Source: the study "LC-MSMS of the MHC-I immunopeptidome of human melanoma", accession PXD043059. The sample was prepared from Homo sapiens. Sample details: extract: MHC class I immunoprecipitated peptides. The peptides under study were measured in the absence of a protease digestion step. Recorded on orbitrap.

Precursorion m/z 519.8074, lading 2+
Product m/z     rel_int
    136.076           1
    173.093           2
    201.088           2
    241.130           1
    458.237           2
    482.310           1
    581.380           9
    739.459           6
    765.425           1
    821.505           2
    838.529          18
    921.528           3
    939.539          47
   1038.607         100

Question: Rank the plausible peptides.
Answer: AETRPPIRV, probability 0.99

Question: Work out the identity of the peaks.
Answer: 173.093 (a2); 201.088 (b2); 458.237 (b4); 581.380 (y5); 765.425 (b7); 821.505 (y7-NH3); 838.529 (y7); 921.528 (b8); 1038.607 (prec)

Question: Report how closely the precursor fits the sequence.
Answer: Using the theoretical m/z of 519.8064, one obtains an error of +2.0 ppm.

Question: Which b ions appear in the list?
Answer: b2, b4, b7 and b8.